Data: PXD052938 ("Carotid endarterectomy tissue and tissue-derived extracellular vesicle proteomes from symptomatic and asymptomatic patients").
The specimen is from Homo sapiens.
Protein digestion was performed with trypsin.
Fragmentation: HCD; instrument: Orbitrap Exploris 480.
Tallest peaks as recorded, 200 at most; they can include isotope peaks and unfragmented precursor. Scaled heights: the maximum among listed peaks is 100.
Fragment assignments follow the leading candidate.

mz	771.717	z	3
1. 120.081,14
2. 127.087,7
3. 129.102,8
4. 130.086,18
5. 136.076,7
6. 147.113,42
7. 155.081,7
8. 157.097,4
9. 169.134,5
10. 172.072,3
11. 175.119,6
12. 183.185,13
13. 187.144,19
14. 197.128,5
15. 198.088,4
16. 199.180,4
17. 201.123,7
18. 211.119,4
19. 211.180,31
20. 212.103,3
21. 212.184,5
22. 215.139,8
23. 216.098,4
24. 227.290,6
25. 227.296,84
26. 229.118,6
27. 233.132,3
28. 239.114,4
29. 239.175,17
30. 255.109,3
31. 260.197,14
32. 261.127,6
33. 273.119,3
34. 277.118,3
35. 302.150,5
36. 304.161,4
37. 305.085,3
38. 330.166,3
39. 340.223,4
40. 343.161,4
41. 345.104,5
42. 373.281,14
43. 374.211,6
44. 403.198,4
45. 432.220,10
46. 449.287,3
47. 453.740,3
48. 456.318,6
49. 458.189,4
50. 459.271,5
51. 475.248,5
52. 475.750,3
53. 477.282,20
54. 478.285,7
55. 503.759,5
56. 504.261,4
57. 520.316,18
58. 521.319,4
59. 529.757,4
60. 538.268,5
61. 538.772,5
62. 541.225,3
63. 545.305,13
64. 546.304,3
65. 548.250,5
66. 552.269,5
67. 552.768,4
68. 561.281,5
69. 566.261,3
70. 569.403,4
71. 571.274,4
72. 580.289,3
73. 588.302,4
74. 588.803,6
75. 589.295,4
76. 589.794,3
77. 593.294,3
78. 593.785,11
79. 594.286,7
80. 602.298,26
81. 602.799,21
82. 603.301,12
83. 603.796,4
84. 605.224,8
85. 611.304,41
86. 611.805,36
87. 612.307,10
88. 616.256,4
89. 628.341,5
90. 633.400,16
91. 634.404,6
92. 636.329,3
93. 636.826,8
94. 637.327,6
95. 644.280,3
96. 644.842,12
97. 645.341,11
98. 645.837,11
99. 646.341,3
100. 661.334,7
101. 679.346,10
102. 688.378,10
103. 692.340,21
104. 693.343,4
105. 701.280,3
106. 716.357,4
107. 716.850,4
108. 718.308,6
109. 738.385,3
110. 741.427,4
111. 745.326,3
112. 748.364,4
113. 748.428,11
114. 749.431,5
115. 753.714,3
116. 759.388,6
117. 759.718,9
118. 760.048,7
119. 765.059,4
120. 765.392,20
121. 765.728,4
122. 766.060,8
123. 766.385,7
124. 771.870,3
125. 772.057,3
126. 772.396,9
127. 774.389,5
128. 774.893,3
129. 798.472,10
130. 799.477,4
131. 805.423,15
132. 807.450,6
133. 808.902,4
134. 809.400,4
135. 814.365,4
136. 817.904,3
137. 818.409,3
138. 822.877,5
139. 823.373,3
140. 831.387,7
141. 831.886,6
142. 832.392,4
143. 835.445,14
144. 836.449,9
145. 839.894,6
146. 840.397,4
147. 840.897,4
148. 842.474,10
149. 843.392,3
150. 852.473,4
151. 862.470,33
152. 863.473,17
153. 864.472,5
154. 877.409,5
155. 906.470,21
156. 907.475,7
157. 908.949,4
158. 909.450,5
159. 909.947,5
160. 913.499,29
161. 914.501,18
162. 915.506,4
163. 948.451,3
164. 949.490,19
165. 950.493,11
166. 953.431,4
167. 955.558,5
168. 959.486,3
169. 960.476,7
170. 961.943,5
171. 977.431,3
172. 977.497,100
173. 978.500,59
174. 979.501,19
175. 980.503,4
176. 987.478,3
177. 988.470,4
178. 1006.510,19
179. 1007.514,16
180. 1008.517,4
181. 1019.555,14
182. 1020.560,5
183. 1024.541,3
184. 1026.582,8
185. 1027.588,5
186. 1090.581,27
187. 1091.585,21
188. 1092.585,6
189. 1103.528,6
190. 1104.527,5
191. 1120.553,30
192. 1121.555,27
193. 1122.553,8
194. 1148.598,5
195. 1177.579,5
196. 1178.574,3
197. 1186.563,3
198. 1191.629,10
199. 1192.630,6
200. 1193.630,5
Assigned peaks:
mz,ion
175.119,y1 +R
304.161,y2 +E
432.220,y3 +Q
545.305,y4 +I
692.340,y5 +M[+15.9949]
805.423,y6 +L
906.470,y7 +T
453.740,y7++
1019.555,y8 +L
1148.598,y9 +E
774.389,y13++
817.904,y14++ +S
1006.510,y17++ +TYI
155.081,b2 +GP
302.150,b3 +F
403.198,b4 +T
566.261,b5 +Y
679.346,b6 +I
628.341,y5-CH4SO
741.427,y6-CH4SO
842.474,y7-CH4SO
955.558,y8-CH4SO
765.392,y13-H2O++
808.902,y14-H2O++
548.250,b5-H2O
661.334,b6-H2O
748.364,b7-H2O
127.087,a2
538.268,a5
120.081,F immonium
136.076,Y immonium
546.304,y4 M+1
693.343,y5 M+1
774.893,y13++ M+1
809.400,y14-H2O++ M+1
818.409,y14++ M+1
907.475,y7 M+1
1020.560,y8 M+1
Plausible peptides:
- GPFTYISPSNTELTLM[+15.9949]IQER, probability 99%
Modified residues: oxidation on M16; Chemical formula: C102H161N25O34S; Intensity explained: 16%; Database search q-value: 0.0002; Protein: Adhesion G protein-coupled receptor E5 (ADGRE5, P48960); Protein's organism: Homo sapiens; Residues whose order the peaks leave open: G1-P2, P8-T11